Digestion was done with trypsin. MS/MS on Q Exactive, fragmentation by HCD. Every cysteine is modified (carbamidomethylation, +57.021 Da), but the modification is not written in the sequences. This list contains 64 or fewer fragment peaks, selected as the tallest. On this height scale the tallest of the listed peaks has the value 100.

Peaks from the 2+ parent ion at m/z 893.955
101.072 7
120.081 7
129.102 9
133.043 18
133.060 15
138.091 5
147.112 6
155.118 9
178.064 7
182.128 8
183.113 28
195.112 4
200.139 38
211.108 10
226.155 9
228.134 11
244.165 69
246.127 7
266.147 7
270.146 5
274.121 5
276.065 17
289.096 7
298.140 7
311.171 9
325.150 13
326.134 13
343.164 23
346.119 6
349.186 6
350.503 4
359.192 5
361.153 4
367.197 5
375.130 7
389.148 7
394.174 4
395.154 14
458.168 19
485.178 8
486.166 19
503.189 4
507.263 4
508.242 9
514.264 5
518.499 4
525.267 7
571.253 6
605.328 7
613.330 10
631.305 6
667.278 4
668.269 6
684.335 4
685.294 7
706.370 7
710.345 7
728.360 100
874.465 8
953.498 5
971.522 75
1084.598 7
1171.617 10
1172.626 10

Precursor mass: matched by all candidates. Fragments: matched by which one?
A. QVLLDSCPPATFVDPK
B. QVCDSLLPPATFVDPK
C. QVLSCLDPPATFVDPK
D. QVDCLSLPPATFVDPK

QVDCLSLPPATFVDPK, candidate D. How many b and y ions does each candidate match? 8 for A, 10 for B, 8 for C and 12 for D.

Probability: 0.99
Annotation: 147.112 -> y1, 244.165 -> y2, 359.192 -> y3, 605.328 -> y5, 706.370 -> y6, 874.465 -> y8, 971.522 -> y9, 1084.598 -> y10, 1171.617 -> y11, 228.134 -> b2, 343.164 -> b3, 503.189 -> b4, 129.102 -> y1-H2O, 226.155 -> y2-H2O, 953.498 -> y9-H2O, 211.108 -> b2-NH3, 325.150 -> b3-H2O, 326.134 -> b3-NH3, 485.178 -> b4-H2O, 486.166 -> b4-NH3, 685.294 -> b6-H2O, 101.072 -> a1, 200.139 -> a2, 195.112 -> int. PP, 246.127 -> int. CL-CO, 266.147 -> int. PPA, 270.146 -> int. PAT, 274.121 -> int. CL, 276.065 -> int. DC, 361.153 -> int. CLS, 367.197 -> int. PPAT, 375.130 -> int. VDC, 389.148 -> int. DCL, 514.264 -> int. PPATF, 613.330 -> int. PPATFV, 631.305 -> int. PATFVD, 120.081 -> immonium F, 133.043 -> immonium C(cam), 1172.626 -> y11 M+1